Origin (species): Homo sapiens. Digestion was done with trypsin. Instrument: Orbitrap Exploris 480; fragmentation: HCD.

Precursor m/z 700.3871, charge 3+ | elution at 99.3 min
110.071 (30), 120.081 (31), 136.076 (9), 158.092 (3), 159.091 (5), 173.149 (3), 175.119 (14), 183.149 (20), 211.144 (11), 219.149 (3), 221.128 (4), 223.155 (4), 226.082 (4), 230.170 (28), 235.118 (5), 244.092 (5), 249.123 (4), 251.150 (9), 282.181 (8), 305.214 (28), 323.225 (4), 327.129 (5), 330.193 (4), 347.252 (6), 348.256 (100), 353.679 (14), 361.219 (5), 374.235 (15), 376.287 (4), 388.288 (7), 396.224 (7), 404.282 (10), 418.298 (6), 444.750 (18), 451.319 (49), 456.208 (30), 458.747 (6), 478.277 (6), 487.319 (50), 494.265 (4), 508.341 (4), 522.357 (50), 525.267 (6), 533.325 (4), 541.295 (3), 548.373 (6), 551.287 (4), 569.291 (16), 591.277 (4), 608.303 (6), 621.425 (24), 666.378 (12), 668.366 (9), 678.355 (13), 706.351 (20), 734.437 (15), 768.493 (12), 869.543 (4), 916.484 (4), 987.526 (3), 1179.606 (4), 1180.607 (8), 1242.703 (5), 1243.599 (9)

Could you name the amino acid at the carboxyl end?
That is lysine (K).

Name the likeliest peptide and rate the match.
[TMTpro]-C[Trioxidation]LHPLANETFVAK[TMTpro], 0.90

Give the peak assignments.
110.071 = imm. H; 120.081 = imm. F; 282.181 = internal PLA; 305.214 = tag ion; 353.679 = b3^2; 396.224 = internal PLAN; 451.319 = y1; 456.208 = b1; 458.747 = b5^2; 494.265 = b6^2; 522.357 = y2; 525.267 = internal PLANE; 541.295 = a2; 551.287 = b7^2; 569.291 = b2; 621.425 = y3; 678.355 = a3; 706.351 = b3; 768.493 = y4; 869.543 = y5; 916.484 = b5; 987.526 = b6

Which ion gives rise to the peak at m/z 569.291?
The ion observed at m/z 569.291 is b2. It represents the first 2 residues (CL), charge 1+.